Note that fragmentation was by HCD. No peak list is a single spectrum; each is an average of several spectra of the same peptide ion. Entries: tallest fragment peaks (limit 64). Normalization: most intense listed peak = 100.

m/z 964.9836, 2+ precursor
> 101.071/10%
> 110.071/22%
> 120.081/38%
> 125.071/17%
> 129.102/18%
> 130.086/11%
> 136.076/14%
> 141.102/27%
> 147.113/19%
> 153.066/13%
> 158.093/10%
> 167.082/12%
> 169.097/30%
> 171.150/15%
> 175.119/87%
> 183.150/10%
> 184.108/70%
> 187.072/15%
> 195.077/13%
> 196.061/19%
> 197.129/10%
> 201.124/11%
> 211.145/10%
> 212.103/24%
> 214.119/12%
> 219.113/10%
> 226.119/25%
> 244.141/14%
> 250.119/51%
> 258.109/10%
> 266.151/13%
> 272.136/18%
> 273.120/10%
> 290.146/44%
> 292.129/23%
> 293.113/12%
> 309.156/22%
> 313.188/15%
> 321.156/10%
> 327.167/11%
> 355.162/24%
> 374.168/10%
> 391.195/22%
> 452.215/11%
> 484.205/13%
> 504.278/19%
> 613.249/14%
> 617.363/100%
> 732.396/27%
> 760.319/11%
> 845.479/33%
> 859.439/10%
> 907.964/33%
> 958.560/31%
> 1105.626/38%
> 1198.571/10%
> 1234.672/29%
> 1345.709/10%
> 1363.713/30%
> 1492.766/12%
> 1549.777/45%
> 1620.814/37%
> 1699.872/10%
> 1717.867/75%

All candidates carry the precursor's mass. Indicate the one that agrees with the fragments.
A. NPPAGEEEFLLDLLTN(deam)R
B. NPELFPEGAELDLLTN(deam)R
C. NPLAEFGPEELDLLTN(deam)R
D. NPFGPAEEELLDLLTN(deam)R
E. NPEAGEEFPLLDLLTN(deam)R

Choose A, NPPAGEEEFLLDLLTN(deam)R.

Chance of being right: 99%
Fragment ions:
617.36: y5
175.12: y1
1717.87: y15
184.11: a2
1549.78: y13
290.15: y2
120.08: imm(F)
1105.63: y9
1620.81: y14
907.96: y16(2+)
845.48: y7
958.56: y8
1363.71: y11
169.10: int. PA
1234.67: y10
141.10: int. PA-CO
732.40: y6
226.12: int. PAG
212.10: b2
355.16: int. PAGE
292.13: b3-NH3
309.16: b3
391.20: y3
504.28: y4
272.14: y2-H2O
187.07: int. GE
613.25: int. PAGEEE
484.21: int. PAGEE
195.08: b2-NH3
266.15: int. PPA
1492.77: y12
452.22: int. PPAGE
273.12: y2-NH3
258.11: int. AGE
1345.71: y11-H2O
374.17: y3-NH3
859.44: y15(2+)
158.09: y1-NH3